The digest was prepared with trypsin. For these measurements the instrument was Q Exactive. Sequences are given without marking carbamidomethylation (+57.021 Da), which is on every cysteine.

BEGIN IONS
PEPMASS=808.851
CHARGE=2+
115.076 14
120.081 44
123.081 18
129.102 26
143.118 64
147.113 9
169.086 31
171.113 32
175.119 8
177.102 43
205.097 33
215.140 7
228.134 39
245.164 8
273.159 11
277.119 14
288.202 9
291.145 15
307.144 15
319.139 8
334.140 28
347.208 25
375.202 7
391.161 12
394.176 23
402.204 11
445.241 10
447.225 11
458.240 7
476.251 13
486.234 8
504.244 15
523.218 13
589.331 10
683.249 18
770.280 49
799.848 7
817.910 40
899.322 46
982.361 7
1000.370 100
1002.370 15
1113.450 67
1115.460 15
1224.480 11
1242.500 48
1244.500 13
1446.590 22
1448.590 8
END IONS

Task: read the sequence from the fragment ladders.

The precursor at m/z 808.851, charge 2+, has a neutral mass of 1615.687 Da.

y ladder, starting at 19.018 for water plus a proton, read from the C-terminus:
y1 147.113: +128.095 = K
y2 307.144: +160.031 = C(+57.02)
y3 394.176: +87.032 = S
y4 523.218: +129.042 = E
y5 683.249: +160.031 = C(+57.02)
y6 770.280: +87.031 = S
y7 899.322: +129.042 = E
y8 1000.370: +101.048 = T
y9 1113.450: +113.080 = L/I
y10 1242.500: +129.050 = E
y12 1446.590: +204.090 = a gap (could be F + G, in either order)
The last y ion falls 170.10 short of MH+, which corresponds to a gap (could be A + V, or G + L/I, in either order)

b ladder as read from the N-terminus, with a proton (1.007) as the base:
b2 171.113: +170.106 = a gap (could be A + V, or G + L/I, in either order)
b3 228.134: +57.021 = G
b4 375.202: +147.068 = F
b5 504.244: +129.042 = E

Together the steps give <gap 170.106>GFELTESCESCK, with each open stretch written as its mass. Any L could be I.

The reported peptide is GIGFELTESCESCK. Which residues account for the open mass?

- GI: calculated 170.106, observed 170.106
Its calculated mass is 1615.686 Da, and the precursor gives 1615.687.

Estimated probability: 0.99
Assigned peaks: 120.081 -> imm F, 129.102 -> y1-H2O, 143.118 -> a2, 147.113 -> y1, 171.113 -> b2, 177.102 -> internal GF-CO, 205.097 -> internal GF, 215.140 -> internal LT, 228.134 -> b3, 277.119 -> internal FE, 307.144 -> y2, 334.140 -> internal GFE, 347.208 -> a4, 375.202 -> b4, 394.176 -> y3, 447.225 -> internal IGFE, 476.251 -> a5, 486.234 -> b5-H2O, 504.244 -> b5, 523.218 -> y4, 683.249 -> y5, 770.280 -> y6, 799.848 -> precursor-H2O++, 899.322 -> y7, 982.361 -> y8-H2O, 1000.370 -> y8, 1113.450 -> y9, 1224.480 -> y10-H2O, 1242.500 -> y10, 1446.590 -> y12